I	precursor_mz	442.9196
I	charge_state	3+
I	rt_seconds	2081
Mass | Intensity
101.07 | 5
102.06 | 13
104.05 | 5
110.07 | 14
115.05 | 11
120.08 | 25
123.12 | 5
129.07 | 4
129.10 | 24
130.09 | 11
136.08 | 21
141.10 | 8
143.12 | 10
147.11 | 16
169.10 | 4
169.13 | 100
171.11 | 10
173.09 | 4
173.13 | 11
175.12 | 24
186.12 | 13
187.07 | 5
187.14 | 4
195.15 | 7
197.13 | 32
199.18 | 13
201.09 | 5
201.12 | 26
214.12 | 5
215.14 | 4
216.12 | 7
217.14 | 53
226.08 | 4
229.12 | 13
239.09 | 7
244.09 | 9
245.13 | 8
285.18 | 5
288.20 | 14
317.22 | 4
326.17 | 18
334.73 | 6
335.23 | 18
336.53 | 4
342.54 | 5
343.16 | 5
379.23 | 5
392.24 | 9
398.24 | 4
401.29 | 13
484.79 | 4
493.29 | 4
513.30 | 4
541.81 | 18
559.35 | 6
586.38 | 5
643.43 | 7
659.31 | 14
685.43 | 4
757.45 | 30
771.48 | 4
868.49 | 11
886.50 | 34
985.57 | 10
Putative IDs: {"IMPVEPTK[+114.0429]GIK": 0.99}
Formula: C59H103N15O17S
Precursor mass error: -0.6 ppm
Share of listed intensity explained: 34%
Cleavages seen: 7 of 10
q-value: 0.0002
Measured neutral mass: 1325.737 Da
Fragment ions: 147.11 [y1], 317.22 [y3], 559.35 [y4], 757.45 [y6], 379.23 [y6++], 886.50 [y7], 985.57 [y8], 493.29 [y8++], 541.81 [y9++], 245.13 [b2], 129.10 [y1-H2O], 130.09 [y1-NH3], 868.49 [y7-H2O], 217.14 [a2], 326.17 [internal PVE], 102.06 [Imm-E], 104.05 [Imm-M]

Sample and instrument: Organism: Arabidopsis thaliana. Conditions of this sample: material: seedling; treatment: dexamethasone (DEX); dose: 10 uM; time: 6 h; medium: Murashige and Skoog medium; extract: ubiquitin remnant (K-ε-GG) peptide immunoprecipitation. Peptides were generated by digestion with trypsin. Data were collected with HCD fragmentation on Q Exactive Plus.